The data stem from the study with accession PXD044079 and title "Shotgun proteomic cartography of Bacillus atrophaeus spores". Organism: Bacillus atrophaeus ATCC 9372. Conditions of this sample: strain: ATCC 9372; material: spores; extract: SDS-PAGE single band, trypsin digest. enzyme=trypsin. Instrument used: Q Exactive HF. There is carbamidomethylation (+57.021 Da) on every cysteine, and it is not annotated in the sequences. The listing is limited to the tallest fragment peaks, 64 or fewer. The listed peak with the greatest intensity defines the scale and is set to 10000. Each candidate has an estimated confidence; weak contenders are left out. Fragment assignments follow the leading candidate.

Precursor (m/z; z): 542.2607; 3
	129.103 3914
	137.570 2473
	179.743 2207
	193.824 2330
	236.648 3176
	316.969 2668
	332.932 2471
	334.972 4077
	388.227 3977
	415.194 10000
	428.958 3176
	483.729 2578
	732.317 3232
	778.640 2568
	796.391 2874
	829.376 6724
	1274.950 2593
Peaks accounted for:
mz,ion
388.227,y3
415.194,y7(2+)
483.729,y8(2+)
732.317,y6
796.391,b7
829.376,y7
Possible peptides:
1) NSDKTIHPNDDVNR [0.90]
Molecular formula: C65H105N23O26; Theoretical neutral mass: 1623.7601 Da; Explained intensity: 48%; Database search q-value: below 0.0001; Protein match: Fumarate hydratase class II (fumC, A0ABM5M0W0); Protein positions: 121-134